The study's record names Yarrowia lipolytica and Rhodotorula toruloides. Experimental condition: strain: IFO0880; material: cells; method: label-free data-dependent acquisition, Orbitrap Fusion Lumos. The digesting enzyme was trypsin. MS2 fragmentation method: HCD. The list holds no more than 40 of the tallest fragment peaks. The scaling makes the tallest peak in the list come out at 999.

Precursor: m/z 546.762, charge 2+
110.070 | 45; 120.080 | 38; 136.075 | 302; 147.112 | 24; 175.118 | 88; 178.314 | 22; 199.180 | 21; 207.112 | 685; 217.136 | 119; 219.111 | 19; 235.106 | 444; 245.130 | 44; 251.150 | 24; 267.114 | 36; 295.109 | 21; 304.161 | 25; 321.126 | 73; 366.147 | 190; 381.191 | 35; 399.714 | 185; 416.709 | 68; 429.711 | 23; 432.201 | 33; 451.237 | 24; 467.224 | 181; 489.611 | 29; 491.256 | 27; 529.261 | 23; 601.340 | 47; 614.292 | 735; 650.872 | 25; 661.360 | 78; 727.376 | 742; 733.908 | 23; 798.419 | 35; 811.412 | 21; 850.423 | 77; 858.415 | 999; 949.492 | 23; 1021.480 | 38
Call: AYMLFYER (near certain)
Calculated mass: 1091.5110 Da; Bond coverage: 7 of 7; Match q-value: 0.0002; Order not fixed by the main ion series: none
Peak assignments:
120.080: immonium F
136.075: immonium Y
175.118: y1
207.112: a2
217.136: int(ML-28)
235.106: b2
245.130: int(ML)
267.114: int(YM-28)
295.109: int(YM)
304.161: y2
366.147: b3
429.711: y6^2
467.224: y3
614.292: y4
727.376: y5
858.415: y6
1021.480: y7